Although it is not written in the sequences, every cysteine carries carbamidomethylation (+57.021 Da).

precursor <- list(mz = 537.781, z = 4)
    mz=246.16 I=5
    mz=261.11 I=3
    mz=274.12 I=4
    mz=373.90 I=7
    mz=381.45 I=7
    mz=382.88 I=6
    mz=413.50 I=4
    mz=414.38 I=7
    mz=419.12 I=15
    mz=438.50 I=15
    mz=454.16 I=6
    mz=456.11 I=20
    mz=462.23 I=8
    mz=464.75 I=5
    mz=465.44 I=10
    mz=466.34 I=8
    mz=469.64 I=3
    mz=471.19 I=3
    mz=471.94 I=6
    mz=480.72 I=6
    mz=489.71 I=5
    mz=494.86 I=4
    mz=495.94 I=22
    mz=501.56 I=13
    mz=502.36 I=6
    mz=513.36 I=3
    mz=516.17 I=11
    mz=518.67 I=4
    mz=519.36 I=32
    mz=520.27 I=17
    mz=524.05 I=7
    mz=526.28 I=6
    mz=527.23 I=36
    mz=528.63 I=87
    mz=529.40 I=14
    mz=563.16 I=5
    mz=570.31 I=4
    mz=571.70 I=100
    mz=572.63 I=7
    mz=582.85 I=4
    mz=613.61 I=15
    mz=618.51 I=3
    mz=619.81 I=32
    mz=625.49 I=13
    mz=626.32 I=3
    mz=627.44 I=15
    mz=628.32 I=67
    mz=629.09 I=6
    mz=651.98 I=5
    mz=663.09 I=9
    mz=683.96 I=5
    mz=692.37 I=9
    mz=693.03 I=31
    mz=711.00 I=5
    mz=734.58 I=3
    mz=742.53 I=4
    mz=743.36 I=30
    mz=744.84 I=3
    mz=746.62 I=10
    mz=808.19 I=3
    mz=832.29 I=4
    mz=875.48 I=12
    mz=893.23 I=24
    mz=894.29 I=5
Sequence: CLELFTELAEDK(+6)ENYK(+6)K(+6)
Confidence: 99%
Share of listed intensity explained: 38%
Bonds covered: 5 of 16
Source protein: Heat shock protein HSP 90-alpha (Hsp90aa1, P07901)
Annotation: 571.70 [y9++]; 628.32 [y10++]; 693.03 [y11++ or y5]; 743.36 [y12++]; 893.23 [b7]; 495.94 [y12+++]; 419.12 [y10+++]; 516.17 [b4]; 663.09 [b5]; 462.23 [y11+++]; 894.29 [b7 isotope]

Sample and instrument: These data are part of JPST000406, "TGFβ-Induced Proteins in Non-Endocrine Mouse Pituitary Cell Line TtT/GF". Organism of origin: Mus musculus. The sample: strain: TtT/GF; material: cultured cells; silac mix: vehicle (light) and SB431542 TGFβ receptor I inhibitor (heavy); fraction: fraction 4. Enzyme used for proteolysis: trypsin. The measurements were made on LTQ Orbitrap. Fragment tolerance: 0.5 m/z.